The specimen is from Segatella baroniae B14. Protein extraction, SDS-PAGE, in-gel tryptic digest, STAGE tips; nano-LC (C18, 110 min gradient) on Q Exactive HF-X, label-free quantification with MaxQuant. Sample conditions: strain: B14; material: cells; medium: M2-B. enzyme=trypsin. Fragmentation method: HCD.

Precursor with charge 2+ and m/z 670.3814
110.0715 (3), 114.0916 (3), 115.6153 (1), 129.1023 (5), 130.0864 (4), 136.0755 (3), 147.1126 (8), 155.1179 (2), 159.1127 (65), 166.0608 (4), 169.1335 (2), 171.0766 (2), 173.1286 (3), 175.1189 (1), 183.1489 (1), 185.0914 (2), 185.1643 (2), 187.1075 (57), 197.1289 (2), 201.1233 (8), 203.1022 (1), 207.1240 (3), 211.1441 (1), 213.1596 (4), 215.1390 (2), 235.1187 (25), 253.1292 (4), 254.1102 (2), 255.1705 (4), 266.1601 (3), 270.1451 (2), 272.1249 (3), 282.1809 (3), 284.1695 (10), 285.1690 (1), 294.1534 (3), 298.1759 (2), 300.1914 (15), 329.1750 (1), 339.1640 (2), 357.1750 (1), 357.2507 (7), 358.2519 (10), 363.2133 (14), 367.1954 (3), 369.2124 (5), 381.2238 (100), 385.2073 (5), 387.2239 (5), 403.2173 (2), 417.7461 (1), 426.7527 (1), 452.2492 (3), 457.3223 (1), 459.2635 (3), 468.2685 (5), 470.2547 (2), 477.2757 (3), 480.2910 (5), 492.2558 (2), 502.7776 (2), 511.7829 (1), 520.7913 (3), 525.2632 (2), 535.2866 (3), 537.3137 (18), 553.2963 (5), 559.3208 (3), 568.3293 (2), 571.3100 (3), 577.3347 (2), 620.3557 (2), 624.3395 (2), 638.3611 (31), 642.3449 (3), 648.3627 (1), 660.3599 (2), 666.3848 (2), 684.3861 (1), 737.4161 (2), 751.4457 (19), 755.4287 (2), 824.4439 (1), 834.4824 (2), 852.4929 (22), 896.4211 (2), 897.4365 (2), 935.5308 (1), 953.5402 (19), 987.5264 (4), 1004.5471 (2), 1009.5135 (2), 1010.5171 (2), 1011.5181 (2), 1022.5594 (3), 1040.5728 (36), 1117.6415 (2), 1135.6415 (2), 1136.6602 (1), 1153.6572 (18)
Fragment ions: y1 +K (147.11), y2 +H (284.17), y3 +P (381.22), y4 +V (480.29), y5 +G (537.31), y6 +T (638.36), y7 +L (751.45), y8 +T (852.49), y8(2+) (426.75), y9 +T (953.54), y9(2+) (477.28), y10 +S (1040.57), y10(2+) (520.79), y11 +L (1153.66), y11(2+) (577.33), b2 +SV (187.11), b3 +L (300.19), b4 +S (387.22), y1-H2O (129.10), y1-NH3 (130.09), y2-H2O (266.16), y3-H2O (363.21), y6-H2O (620.36), y8-H2O (834.48), y8-H2O(2+) (417.75), y9-H2O (935.53), y9-H2O(2+) (468.27), y10-H2O (1022.56), y10-H2O(2+) (511.78), y11-H2O (1135.64), y11-H2O(2+) (568.33), b3-H2O (282.18), b4-H2O (369.21), b6-H2O (571.31), b7-H2O (684.39), a2 (159.11), int VP-CO (169.13), int LS-CO (173.13), int TT-H2O (185.09), int VL-CO (185.16), int VP (197.13), int LS (201.12), int TT (203.10), int PH-CO (207.12), int VL (213.16), int TL (215.14), int PH (235.12), int LSTT (403.22), imm(H) (110.07)
Ranking:
1. SVLSTTLTGVPHK (0.99)
Bonds covered: 11 of 12
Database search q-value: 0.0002
Neutral mass: 1338.748 Da